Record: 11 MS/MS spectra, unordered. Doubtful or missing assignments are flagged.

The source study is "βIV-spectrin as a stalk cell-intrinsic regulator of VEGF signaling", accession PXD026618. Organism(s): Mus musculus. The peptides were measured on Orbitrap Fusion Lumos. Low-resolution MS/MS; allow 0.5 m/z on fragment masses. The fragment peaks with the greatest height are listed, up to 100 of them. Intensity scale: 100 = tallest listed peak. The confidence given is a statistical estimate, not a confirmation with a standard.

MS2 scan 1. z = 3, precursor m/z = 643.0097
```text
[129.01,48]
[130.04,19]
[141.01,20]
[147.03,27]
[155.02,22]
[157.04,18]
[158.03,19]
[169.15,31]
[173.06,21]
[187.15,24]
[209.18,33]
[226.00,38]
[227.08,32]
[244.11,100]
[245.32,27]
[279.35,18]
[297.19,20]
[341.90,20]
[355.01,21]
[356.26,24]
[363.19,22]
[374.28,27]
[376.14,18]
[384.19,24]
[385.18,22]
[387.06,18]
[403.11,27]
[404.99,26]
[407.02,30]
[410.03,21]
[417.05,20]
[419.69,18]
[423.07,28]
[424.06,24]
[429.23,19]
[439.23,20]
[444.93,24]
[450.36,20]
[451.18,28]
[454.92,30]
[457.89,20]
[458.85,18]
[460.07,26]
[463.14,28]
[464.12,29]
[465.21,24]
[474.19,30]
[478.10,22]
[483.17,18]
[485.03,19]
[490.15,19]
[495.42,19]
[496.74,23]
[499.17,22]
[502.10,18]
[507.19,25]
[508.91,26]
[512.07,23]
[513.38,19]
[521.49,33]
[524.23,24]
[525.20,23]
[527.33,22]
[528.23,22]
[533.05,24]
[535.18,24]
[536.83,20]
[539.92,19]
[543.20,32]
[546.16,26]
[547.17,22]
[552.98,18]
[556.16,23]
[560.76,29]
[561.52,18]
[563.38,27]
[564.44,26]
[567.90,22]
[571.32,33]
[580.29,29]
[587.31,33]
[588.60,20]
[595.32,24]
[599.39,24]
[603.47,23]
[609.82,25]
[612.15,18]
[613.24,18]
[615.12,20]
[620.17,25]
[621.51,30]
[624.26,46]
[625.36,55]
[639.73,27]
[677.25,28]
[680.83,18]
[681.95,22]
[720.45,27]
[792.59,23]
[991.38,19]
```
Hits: no confident match

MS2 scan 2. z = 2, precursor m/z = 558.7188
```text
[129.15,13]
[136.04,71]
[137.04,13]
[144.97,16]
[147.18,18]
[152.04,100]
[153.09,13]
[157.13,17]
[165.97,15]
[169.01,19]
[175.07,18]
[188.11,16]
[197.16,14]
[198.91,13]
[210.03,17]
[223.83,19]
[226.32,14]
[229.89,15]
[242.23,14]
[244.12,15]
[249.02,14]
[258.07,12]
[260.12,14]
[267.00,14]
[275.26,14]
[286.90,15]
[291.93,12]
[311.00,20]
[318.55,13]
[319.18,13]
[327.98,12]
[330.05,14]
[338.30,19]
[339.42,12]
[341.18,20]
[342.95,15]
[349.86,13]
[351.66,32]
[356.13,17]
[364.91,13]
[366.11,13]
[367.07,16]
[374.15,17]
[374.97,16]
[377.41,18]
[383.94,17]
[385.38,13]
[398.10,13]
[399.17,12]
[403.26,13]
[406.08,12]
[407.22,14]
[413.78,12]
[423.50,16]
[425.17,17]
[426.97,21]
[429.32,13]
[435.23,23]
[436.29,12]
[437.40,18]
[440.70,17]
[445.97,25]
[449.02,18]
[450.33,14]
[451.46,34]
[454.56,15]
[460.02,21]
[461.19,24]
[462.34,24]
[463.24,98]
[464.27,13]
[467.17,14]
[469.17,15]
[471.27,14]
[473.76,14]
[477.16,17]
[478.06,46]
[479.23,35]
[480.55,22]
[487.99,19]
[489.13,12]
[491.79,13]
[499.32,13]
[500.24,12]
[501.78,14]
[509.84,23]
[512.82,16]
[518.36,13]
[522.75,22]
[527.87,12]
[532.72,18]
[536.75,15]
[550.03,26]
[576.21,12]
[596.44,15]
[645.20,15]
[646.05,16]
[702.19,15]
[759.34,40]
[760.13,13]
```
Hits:
* SGDGGS(+79.97)LGSGSR, probability 0.99
Error: -1.3 ppm | Backbone bonds with an ion: 8 of 11
Peak assignments: b2 (144.97), y1 (175.07), b3 (260.12), y3 (319.18), y8-H3PO4 2+ (351.66), b5-H2O (356.13), b5 (374.15), y4 (406.08), y5 (463.24), y5 isotope (464.27), y6 (576.21), y9-H3PO4 (759.34)

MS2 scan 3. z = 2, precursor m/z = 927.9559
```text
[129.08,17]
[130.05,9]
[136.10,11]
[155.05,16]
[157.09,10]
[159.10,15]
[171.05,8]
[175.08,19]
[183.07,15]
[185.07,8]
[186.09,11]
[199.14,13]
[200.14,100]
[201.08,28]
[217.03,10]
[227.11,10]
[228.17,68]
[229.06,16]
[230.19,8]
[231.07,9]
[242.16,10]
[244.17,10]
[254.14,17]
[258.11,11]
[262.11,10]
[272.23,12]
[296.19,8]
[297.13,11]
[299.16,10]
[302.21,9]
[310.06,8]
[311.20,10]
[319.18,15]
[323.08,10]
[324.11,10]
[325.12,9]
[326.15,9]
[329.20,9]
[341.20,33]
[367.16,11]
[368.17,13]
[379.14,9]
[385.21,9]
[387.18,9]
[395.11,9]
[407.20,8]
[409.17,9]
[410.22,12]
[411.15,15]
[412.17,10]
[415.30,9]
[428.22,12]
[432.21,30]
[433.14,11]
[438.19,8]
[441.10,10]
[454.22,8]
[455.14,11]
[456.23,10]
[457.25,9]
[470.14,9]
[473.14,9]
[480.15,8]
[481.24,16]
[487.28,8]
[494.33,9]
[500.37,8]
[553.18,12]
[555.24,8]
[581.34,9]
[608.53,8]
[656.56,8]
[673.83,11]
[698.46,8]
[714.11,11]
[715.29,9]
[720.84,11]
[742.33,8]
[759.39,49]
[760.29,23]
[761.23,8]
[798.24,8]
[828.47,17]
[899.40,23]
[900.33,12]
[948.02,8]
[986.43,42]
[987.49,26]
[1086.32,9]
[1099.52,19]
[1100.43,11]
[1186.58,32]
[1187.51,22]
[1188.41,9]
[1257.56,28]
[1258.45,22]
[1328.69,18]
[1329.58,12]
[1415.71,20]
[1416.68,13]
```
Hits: unassigned

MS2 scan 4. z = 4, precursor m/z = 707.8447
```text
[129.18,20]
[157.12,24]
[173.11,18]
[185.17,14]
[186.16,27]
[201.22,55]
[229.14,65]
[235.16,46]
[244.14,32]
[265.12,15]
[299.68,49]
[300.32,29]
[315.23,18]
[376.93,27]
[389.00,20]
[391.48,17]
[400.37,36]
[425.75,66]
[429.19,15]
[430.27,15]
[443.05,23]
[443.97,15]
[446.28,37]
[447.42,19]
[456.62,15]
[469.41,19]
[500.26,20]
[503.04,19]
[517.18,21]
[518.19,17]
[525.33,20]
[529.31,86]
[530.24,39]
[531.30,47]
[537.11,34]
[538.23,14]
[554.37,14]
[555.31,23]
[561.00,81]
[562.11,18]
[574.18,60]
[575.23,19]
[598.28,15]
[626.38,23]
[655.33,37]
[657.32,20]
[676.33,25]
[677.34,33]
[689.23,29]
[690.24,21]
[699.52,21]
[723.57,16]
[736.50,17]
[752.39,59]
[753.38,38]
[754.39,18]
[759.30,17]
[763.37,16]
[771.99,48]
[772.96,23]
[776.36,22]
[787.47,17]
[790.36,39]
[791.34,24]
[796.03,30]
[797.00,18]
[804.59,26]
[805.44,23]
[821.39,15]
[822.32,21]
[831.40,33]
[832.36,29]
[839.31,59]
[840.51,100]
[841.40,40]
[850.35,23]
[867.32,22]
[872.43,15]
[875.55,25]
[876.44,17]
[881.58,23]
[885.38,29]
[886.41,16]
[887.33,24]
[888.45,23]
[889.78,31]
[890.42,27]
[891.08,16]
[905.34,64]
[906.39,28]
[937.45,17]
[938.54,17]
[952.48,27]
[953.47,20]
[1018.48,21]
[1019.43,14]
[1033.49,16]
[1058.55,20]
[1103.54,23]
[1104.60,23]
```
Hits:
* HPGAHQGNLASSLHSNAVISPGS(+79.97)PSLGR, probability 0.98
Error: -0.6 ppm | Backbone bonds with an ion: 9 of 27
Peak assignments: y1-H2O (157.12), b2 (235.16), b8 2+ (400.37), y8 2+ (425.75), b5 (500.26), y5 (529.31), y5 isotope (530.24), b16 3+ (537.11), b17 3+ (561.00), y6-H3PO4 (598.28), y7-H3PO4 (655.33), y8-H3PO4 (752.39), b17 2+ (840.51), y8 (850.35), b18 2+ (889.78), y9 (937.45), y10-H3PO4 (952.48), y10-H3PO4 isotope (953.47), y10-NH3 (1033.49)

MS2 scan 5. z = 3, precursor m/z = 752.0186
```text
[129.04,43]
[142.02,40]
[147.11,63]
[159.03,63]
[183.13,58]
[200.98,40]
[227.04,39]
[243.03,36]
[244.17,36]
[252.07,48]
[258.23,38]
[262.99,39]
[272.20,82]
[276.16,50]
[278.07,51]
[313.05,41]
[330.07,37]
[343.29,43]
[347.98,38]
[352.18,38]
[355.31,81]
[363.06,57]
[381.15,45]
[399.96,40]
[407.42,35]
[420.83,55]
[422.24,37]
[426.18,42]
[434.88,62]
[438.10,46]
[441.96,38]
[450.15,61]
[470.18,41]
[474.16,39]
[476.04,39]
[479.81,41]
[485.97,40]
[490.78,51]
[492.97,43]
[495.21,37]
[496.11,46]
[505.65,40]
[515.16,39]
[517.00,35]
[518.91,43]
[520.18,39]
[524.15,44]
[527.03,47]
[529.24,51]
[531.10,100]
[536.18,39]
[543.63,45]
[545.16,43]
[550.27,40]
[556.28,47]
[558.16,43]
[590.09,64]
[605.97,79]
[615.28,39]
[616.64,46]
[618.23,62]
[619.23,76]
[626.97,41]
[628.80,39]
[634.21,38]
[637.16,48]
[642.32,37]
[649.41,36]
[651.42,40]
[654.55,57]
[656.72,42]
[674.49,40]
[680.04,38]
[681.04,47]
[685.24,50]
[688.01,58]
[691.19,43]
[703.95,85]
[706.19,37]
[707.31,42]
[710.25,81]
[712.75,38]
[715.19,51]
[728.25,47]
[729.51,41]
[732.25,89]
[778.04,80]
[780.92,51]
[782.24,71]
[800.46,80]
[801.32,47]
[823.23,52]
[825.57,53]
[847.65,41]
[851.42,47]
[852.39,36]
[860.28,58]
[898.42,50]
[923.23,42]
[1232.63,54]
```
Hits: none found

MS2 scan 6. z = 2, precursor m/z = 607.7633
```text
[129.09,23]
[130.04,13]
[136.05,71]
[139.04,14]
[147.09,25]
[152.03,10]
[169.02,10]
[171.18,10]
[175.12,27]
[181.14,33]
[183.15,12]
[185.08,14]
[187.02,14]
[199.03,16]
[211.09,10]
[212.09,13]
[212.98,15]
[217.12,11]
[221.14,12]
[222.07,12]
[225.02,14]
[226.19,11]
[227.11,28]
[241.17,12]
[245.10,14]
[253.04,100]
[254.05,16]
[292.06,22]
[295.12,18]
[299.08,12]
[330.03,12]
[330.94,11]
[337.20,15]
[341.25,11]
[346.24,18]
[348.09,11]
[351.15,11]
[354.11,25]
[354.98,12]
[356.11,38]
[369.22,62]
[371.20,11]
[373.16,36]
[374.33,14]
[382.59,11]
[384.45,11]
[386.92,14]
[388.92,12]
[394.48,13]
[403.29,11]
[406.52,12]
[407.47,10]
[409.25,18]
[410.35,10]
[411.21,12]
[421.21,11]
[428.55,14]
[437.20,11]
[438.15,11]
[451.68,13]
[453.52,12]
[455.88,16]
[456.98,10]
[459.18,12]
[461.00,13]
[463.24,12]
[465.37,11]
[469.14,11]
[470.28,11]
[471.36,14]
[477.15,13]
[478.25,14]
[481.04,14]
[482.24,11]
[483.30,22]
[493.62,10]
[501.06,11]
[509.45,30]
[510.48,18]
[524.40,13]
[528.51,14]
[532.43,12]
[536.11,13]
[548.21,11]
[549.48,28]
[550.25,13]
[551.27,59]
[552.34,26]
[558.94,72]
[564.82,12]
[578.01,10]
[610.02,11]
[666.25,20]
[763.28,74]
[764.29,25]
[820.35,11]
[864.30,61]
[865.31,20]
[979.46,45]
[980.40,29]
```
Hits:
* HDTPDLS(+79.97)PPR, probability 0.99
Error: -0.7 ppm | Backbone bonds with an ion: 6 of 9
Peak assignments: y1 (175.12), a2 (225.02), b2 (253.04), y3-H2O (351.15), b3 (354.11), y3 (369.22), y4-H3PO4 (438.15), y4 (536.11), b5-H2O (548.21), y5-H3PO4 (551.27), y5-H3PO4 isotope (552.34), prec-H3PO4 2+ (558.94), y6-H3PO4 (666.25), y7-H3PO4 (763.28), y6 (764.29), y8-H3PO4 (864.30), y8-H3PO4 isotope (865.31), y9-H3PO4 (979.46), y9-H3PO4 isotope (980.40)

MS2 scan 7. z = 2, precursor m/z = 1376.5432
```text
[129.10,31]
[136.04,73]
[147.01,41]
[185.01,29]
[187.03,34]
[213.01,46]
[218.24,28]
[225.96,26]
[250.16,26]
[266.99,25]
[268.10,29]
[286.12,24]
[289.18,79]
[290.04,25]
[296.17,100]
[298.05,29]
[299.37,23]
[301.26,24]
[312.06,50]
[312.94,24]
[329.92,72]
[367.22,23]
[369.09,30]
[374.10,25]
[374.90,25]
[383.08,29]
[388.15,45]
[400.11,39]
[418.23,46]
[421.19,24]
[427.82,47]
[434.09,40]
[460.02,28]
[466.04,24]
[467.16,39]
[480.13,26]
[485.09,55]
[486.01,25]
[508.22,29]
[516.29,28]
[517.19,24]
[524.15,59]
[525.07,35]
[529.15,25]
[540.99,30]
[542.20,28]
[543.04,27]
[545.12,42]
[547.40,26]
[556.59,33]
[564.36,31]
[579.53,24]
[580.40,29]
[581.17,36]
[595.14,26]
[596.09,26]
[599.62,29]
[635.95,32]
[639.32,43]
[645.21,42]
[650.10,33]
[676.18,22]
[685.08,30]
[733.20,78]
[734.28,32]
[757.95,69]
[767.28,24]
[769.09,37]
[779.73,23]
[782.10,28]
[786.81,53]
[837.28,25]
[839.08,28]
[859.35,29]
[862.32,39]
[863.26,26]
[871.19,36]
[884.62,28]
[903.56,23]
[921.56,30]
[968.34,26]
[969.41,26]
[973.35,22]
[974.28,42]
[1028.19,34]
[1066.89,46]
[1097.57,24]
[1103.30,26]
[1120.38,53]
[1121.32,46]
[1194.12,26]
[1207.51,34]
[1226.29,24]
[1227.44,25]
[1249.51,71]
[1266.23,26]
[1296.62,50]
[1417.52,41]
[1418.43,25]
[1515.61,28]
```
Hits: no reliable match

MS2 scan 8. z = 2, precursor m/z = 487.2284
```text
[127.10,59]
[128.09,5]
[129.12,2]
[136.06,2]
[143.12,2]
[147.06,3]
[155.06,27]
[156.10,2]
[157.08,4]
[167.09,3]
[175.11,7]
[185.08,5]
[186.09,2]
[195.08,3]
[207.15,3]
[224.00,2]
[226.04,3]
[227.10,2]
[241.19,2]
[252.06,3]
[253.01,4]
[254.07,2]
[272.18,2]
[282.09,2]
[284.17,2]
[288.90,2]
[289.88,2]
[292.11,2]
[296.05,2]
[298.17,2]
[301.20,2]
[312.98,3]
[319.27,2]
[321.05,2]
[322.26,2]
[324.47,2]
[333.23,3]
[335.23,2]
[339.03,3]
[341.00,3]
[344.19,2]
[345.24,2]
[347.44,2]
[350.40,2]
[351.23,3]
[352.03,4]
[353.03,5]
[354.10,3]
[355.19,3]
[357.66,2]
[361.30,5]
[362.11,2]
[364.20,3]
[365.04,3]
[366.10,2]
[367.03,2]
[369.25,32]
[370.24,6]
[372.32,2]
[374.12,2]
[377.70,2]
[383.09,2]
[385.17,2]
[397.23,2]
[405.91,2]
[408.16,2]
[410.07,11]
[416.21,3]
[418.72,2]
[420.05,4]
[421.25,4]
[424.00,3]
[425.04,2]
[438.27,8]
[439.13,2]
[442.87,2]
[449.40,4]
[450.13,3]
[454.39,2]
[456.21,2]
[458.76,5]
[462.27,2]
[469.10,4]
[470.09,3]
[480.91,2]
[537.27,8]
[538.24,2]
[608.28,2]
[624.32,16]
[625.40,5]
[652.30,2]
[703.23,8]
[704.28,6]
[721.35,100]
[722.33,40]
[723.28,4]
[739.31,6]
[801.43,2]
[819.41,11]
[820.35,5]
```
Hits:
* GPPS(+79.97)VSPPR, probability 0.55
* GPPSVS(+79.97)PPR, probability 0.45
Peak assignments for the first candidate: a2 (127.10), b2 (155.06), y1-H2O (157.08), y1 (175.11), b3 (252.06), y2 (272.18), y3-H2O (351.23), y3 (369.25), y3 isotope (370.24), y7 2+ or y8-H3PO4 2+ (410.07), y5-H2O (537.27), y6-H3PO4 (624.32), y6-H3PO4 isotope (625.40), y7-H3PO4 (721.35), y6 (722.33), y6 isotope (723.28), y7 (819.41), y7 isotope (820.35)

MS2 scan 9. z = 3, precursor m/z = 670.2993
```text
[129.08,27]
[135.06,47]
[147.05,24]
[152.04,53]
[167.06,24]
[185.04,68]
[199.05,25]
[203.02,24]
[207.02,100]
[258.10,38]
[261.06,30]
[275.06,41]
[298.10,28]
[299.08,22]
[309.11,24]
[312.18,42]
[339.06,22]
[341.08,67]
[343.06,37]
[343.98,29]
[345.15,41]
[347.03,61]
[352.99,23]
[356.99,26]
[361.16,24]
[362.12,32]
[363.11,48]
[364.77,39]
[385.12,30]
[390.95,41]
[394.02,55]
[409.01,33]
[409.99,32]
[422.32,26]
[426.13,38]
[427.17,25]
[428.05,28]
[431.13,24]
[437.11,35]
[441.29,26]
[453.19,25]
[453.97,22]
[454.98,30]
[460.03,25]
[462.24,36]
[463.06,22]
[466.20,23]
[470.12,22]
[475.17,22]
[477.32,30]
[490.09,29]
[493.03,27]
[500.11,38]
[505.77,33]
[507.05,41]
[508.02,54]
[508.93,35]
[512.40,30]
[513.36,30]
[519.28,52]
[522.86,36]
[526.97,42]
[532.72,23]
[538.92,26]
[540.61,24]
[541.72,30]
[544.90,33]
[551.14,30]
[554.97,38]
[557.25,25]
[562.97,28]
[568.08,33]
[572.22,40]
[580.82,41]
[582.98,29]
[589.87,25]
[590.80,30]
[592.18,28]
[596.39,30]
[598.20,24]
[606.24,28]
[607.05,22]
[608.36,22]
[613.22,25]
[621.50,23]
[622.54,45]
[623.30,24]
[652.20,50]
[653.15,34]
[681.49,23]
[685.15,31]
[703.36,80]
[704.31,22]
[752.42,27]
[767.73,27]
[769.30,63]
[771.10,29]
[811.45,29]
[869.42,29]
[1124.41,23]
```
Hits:
* TPVQSQQPSATT(+79.97)PSGADEK, probability 0.65
* TPVQSQQPSAT(+79.97)TPSGADEK, probability 0.15
* TPVQSQQPS(+79.97)ATTPSGADEK, probability 0.10
* TPVQS(+79.97)QQPSATTPSGADEK, probability 0.10
Peak assignments for the first candidate: y1-H2O (129.08), y1 (147.05), b2 (199.05), b3 (298.10), y3 (390.95), b4 (426.13), y4 (462.24), b9 2+ (477.32), y5 (519.28), y11 2+ (572.22), y6 (606.24), y13 2+ (685.15), y7 (703.36), y7 isotope (704.31), b7-NH3 (752.42), b7 (769.30)

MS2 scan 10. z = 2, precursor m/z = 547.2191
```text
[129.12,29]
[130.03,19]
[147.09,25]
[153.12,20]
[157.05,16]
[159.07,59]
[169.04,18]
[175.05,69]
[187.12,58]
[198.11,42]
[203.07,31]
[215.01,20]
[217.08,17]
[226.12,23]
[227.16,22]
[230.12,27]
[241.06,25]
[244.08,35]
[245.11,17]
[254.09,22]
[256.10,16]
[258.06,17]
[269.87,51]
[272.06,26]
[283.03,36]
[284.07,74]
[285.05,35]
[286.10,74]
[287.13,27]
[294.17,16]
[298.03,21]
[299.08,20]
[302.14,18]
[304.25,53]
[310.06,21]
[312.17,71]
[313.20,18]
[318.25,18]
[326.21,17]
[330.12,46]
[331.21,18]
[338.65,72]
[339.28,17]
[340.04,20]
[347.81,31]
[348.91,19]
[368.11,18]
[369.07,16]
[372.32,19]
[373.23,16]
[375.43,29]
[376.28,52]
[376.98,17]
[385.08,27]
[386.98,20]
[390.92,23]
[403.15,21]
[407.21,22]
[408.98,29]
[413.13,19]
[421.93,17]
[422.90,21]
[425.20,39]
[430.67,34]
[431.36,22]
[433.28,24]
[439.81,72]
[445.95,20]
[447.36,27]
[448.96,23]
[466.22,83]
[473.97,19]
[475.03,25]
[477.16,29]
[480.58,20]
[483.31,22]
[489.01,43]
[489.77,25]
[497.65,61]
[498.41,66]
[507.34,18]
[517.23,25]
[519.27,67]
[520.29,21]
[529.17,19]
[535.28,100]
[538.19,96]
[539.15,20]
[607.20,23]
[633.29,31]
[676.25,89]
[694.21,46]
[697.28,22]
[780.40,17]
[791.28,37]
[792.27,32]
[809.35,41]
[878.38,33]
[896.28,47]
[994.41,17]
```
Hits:
* VSDSS(+79.97)PEHR, probability 0.95
Error: -0.1 ppm | Backbone bonds with an ion: 6 of 8
Peak assignments: y1-H2O (157.05), a2 (159.07), b2-H2O (169.04), y1 (175.05), b2 (187.12), y4 2+ (269.87), b3-H2O (284.07), y2-H2O (294.17), b3 (302.14), y2 (312.17), y6-H3PO4 2+ (347.81), prec-H3PO4 2+ (498.41), y5-H3PO4 (607.20), y6-H3PO4 (694.21), y6 (792.27), y7-H3PO4 (809.35), y8-H3PO4 (896.28), y8 (994.41)

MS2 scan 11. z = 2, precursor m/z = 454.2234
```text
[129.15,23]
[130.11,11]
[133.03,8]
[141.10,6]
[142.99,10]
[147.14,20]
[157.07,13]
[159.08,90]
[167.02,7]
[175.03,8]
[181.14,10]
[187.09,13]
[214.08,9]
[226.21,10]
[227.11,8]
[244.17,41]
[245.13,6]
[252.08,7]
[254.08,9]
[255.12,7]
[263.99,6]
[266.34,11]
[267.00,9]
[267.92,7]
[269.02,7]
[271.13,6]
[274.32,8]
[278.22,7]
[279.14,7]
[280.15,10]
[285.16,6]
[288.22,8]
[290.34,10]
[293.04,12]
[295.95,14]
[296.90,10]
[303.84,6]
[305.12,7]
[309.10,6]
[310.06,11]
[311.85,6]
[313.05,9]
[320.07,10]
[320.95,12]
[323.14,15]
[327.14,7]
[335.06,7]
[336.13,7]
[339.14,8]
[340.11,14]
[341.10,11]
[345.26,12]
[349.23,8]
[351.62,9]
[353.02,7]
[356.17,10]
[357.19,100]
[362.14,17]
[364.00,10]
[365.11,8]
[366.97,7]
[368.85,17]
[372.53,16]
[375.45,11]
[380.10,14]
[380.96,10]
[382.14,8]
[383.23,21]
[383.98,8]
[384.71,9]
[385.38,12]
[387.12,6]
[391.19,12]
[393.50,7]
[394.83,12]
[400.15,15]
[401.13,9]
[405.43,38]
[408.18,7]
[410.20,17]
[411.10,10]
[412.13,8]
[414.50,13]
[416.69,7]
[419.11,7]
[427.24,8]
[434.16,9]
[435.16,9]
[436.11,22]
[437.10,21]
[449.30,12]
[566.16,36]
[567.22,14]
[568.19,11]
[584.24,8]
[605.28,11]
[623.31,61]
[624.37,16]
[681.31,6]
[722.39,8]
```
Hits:
* SVGRPS(+79.97)PK, probability 0.95
Error: -0.2 ppm | Backbone bonds with an ion: 3 of 7
Peak assignments: y1-H2O (129.15), y1 (147.14), a2 (159.08), b2 (187.09), b3-H2O or y2-H2O (226.21), y2 or b3 (244.17), b4-NH3 (383.23), b4 (400.15), prec-H3PO4 2+ (405.43), y4-H3PO4 (410.20), b6-H3PO4 or y5-H3PO4 (566.16), y6-H3PO4 (623.31), y6-H3PO4 isotope (624.37), y7-H3PO4 (722.39)